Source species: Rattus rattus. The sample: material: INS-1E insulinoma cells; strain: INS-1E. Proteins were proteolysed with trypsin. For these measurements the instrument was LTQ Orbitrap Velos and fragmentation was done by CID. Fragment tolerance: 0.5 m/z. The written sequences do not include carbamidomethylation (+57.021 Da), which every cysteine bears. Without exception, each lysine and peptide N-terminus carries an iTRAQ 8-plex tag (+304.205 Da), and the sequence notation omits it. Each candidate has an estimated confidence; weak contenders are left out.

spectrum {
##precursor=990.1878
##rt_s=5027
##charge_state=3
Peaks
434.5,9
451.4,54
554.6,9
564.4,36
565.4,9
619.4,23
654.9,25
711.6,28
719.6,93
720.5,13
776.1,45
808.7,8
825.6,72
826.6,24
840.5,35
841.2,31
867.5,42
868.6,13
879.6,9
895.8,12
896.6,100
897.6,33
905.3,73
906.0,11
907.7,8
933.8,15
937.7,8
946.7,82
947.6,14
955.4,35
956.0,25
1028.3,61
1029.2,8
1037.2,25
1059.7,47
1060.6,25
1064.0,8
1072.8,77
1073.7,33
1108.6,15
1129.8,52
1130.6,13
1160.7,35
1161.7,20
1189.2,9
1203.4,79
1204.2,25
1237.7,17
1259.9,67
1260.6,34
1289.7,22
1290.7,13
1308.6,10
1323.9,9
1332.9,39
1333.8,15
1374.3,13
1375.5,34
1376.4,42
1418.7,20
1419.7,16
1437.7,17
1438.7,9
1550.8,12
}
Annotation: 451.4: y1; 564.4: y2; 711.6: y3; 825.6: y4; 896.6: y5; 1059.7: y6; 1160.7: y7; 1289.7: y8; 1418.7: y9; 867.5: b4; 434.5: b4 2+; 1108.6: b6; 1237.7: b7; 619.4: b7 2+; 1308.6: b8; 654.9: b8 2+; 1437.7: b9; 719.6: b9 2+; 1550.8: b10; 776.1: b10 2+; 840.5: b11 2+; 905.3: b12 2+; 955.4: b13 2+; 1037.2: b14 2+; 1072.8: b15 2+; 1129.8: b16 2+; 1203.4: b17 2+; 1259.9: b18 2+; 879.6: y5-NH3; 946.7: b13-H2O 2+; 565.4: y2 isotope; 826.6: y4 isotope; 868.6: b4 isotope; 897.6: y5 isotope; 1060.6: y6 isotope; 1161.7: y7 isotope; 1419.7: y9 isotope; 1438.7: b9 isotope
Interpretation: RYQDQLEAEIEETYANFIK (0.99)
PTMs: only the fixed ones
Precursor error: -0.8 ppm
Share of listed intensity explained: 73%
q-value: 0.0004
Stretches of unproven order: R1-D4, Q5-L6